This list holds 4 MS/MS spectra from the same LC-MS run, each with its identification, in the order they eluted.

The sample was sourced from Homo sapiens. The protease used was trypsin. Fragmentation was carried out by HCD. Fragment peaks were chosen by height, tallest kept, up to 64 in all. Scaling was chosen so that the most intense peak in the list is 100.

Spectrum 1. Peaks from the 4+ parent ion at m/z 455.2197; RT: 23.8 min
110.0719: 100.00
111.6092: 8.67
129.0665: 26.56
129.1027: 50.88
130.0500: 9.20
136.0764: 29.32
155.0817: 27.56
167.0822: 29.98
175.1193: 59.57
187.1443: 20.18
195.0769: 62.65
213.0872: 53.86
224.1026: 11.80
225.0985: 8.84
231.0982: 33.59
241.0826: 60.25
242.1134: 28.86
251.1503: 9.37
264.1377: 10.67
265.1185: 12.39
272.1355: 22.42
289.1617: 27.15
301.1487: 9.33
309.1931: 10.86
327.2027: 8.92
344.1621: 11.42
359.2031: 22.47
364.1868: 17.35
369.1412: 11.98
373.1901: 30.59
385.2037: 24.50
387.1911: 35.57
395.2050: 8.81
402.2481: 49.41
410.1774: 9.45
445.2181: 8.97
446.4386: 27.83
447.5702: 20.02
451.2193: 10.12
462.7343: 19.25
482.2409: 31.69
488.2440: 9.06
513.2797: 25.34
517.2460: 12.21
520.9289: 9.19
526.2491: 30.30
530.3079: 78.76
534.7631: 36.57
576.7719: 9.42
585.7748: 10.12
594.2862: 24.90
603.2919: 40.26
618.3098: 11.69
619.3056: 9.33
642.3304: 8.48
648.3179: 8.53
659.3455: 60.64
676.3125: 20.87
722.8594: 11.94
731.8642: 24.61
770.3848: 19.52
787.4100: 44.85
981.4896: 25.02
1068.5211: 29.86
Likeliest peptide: EEPGSLHSGHQEQLNR [99%]
Mass error: +2.4 ppm; Backbone bonds with an ion: 11 of 15; Measured neutral mass: 1816.850 Da; Residues the ladder does not order: E1-P3, G4-L6
Marked peaks: imm(H) (110.0719) | y4 (530.3079) | y5 (659.3455) | b2-H2O (241.0826) | y1 (175.1193) | y3 (402.2481) | y6 (787.4100) | y10²⁺ (603.2919) | y9²⁺ (534.7631) | a2 (231.0982) | y8-H2O²⁺ (482.2409) | y9-NH3²⁺ (526.2491) | y9 (1068.5211) | int(PGS) (242.1134) | int(PG) (155.0817) | y2 (289.1617) | y4-NH3 (513.2797) | y8 (981.4896) | y10-H2O²⁺ (594.2862) | y13²⁺ (731.8642) | y6-H2O²⁺ (385.2037) | y2-NH3 (272.1355) | y6-NH3 (770.3848) | y7²⁺ (462.7343) | y13-H2O²⁺ (722.8594) | int(PGS-H2O) (224.1026) | int(SGHQ) (410.1774) | int(LH) (251.1503) | y13³⁺ (488.2440) | int(HS) (225.0985) | int(GSLH) (395.2050) | y5-NH3 (642.3304)

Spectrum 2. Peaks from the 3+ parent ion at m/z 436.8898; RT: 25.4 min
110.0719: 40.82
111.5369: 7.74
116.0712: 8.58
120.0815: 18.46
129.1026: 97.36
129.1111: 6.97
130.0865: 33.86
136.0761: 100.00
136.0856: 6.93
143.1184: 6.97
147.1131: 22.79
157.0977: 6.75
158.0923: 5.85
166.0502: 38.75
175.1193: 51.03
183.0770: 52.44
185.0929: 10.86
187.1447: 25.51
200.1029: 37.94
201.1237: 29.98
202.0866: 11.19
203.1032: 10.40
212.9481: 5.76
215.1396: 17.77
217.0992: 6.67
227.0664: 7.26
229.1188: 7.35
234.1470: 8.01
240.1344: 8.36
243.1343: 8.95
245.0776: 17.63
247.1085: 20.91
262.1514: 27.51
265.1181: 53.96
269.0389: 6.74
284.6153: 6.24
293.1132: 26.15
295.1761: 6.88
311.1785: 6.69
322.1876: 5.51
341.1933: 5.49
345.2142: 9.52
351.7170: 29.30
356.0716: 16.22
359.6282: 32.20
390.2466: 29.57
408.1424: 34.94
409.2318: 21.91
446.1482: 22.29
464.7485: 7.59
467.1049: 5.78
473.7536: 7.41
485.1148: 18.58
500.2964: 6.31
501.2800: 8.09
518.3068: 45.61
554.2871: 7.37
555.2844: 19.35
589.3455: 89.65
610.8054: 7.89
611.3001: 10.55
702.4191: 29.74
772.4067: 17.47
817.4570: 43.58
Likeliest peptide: AQYEDIAQRSK [99%]
Mass error: +0.5 ppm; Backbone bonds with an ion: 9 of 10; Measured neutral mass: 1307.648 Da; Residues the ladder does not order: A1-Q2
Marked peaks: imm(Y) (136.0761) | y1-H2O (129.1026) | y5 (589.3455) | int(YE-CO) (265.1181) | b2-NH3 (183.0770) | y4 (518.3068) | y7 (817.4570) | b2 (200.1029) | int(YED) (408.1424) | y1-NH3 (130.0865) | int(DI-CO) (201.1237) | y6 (702.4191) | y3 (390.2466) | y6²⁺ (351.7170) | int(YE) (293.1132) | y1 (147.1131) | y7²⁺ (409.2318) | y9²⁺ (555.2844) | int(ED) (245.0776) | y4-NH3 (501.2800) | y2 (234.1470) | y10-NH3²⁺ (610.8054) | y8-H2O²⁺ (464.7485) | y8²⁺ (473.7536) | int(DI) (229.1188) | int(ED-H2O) (227.0664) | y5²⁺ (295.1761) | y4-H2O (500.2964)

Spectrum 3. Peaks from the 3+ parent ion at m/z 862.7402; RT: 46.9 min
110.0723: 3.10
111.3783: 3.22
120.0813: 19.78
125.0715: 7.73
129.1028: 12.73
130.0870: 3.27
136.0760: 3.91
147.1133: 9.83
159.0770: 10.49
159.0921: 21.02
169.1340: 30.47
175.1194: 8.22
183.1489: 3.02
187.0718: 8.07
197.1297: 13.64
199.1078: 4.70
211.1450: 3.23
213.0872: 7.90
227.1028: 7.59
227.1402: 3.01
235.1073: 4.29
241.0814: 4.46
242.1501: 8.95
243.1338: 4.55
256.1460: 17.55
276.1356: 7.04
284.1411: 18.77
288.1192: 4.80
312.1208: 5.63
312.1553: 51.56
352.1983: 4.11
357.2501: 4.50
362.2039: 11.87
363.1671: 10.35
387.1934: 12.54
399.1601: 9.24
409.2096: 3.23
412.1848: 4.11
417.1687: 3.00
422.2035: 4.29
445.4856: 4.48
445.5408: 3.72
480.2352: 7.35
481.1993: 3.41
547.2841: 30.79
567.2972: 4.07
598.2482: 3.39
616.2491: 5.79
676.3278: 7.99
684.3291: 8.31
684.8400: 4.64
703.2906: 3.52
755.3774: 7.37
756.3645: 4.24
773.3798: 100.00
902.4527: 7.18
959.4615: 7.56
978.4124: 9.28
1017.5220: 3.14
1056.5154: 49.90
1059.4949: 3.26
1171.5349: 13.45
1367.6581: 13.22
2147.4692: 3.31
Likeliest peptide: TGEEAQSFQLQPVDPWPEGQSQK [99%]
Mass error: -1.8 ppm; Backbone bonds with an ion: 15 of 22; Measured neutral mass: 2585.199 Da; Residues the ladder does not order: T1-G2, A5-Q6, F8-Q9, L10-Q11, P12-V13, G19-Q20, S21-Q22
Marked peaks: y7 (773.3798) | int(PVD) (312.1553) | y9 (1056.5154) | y5 (547.2841) | int(PV-CO) (169.1340) | imm(W) (159.0921) | imm(F) (120.0813) | int(PW) (284.1411) | int(PW-CO) (256.1460) | int(PV) (197.1297) | y10 (1171.5349) | y12 (1367.6581) | y1-H2O (129.1028) | y7²⁺ (387.1934) | y3 (362.2039) | b2 (159.0770) | int(QSF) (363.1671) | y1 (147.1133) | b9 (978.4124) | int(QL) (242.1501) | y12²⁺ (684.3291) | int(GE) (187.0718) | y6 (676.3278) | int(DP) (213.0872) | int(PE) (227.1028) | y8 (959.4615) | y7-H2O (755.3774) | y8²⁺ (480.2352) | int(FQ) (276.1356) | b6 (616.2491) | b3 (288.1192) | int(PE-CO) (199.1078) | int(SF) (235.1073) | y7-NH3 (756.3645) | int(PEGQ) (412.1848) | b7 (703.2906) | b6-H2O (598.2482) | y1-NH3 (130.0870) | int(PVDP) (409.2096) | b4 (417.1687)

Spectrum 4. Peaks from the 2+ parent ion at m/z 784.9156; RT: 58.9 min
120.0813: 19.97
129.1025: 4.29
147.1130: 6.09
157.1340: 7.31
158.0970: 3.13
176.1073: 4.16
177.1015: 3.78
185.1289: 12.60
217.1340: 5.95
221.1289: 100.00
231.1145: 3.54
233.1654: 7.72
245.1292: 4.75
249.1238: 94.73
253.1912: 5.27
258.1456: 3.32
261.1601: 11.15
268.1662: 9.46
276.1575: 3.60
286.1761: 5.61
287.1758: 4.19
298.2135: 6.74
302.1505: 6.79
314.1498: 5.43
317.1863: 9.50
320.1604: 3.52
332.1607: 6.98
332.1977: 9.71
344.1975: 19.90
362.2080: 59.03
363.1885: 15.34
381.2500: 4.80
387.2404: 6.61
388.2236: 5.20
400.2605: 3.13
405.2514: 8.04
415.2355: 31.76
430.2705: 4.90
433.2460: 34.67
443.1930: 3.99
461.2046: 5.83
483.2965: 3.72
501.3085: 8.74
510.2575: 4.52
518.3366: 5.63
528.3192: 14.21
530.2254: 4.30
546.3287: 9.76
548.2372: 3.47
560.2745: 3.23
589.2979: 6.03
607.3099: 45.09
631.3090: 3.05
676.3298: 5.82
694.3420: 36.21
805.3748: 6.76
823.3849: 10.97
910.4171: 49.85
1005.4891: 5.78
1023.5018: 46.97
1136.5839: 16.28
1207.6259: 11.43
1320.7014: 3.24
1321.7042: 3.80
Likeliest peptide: TFLAILSESPFSEK [99%]
Mass error: +2.1 ppm; Backbone bonds with an ion: 12 of 13; Measured neutral mass: 1567.817 Da; Residues the ladder does not order: T1-F2
Marked peaks: a2 (221.1289) | b2 (249.1238) | b3 (362.2080) | y8 (910.4171) | y9 (1023.5018) | y5 (607.3099) | y6 (694.3420) | b4 (433.2460) | b4-H2O (415.2355) | imm(F) (120.0813) | b3-H2O (344.1975) | y10 (1136.5839) | y3 (363.1885) | b5-H2O (528.3192) | int(LA) (185.1289) | y11 (1207.6259) | int(FL) (261.1601) | y7 (823.3849) | b5 (546.3287) | int(FLA) (332.1977) | a4 (405.2514) | int(FL-CO) (233.1654) | int(LA-CO) (157.1340) | int(SPF) (332.1607) | y7-H2O (805.3748) | int(LAI) (298.2135) | y1 (147.1130) | y5-H2O (589.2979) | int(PF-CO) (217.1340) | int(ESPF) (461.2046) | y6-H2O (676.3298) | y9-H2O (1005.4891) | a5 (518.3366) | int(SPF-H2O) (314.1498) | int(PF) (245.1292) | y4 (510.2575) | y1-H2O (129.1025) | y12 13C (1321.7042) | y2 (276.1575) | b2-H2O (231.1145) | y2-H2O (258.1456) | y12 (1320.7014)